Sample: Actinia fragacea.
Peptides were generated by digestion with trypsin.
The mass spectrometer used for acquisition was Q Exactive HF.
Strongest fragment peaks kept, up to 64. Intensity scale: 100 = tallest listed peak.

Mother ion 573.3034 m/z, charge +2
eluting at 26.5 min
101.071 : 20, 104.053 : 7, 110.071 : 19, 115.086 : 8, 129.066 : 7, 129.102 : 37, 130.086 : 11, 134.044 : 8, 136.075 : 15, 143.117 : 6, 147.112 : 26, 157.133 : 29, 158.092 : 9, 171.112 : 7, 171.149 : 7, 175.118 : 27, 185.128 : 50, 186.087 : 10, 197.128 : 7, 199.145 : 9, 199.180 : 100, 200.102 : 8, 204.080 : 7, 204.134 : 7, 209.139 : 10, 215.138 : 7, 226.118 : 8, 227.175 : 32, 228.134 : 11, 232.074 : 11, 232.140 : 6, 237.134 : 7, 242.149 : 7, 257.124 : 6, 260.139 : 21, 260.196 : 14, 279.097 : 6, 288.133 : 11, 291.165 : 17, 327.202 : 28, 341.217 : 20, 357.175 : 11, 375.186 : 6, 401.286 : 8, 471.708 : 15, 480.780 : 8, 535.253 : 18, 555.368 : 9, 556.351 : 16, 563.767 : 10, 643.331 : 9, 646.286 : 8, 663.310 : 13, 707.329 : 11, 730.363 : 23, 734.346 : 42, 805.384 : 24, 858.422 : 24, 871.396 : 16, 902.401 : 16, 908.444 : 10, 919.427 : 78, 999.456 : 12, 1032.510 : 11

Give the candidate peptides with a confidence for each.
IINAAQC(cam)DLK - 0.99

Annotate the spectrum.
101.071 [immonium Q], 129.102 [y1-H2O], 130.086 [y1-NH3], 147.112 [y1], 199.180 [a2], 227.175 [b2], 257.124 [NAA internal], 260.196 [y2], 341.217 [b3], 535.253 [y4], 646.286 [y5-NH3], 663.310 [y5], 734.346 [y6], 805.384 [y7], 902.401 [y8-NH3], 919.427 [y8], 1032.510 [y9]

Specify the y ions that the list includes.
y1, y2, y4, y5, y6, y7, y8 and y9.

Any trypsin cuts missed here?
Count: 0.

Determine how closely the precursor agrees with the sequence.
Expected m/z 573.3028; deviation +1.0 ppm.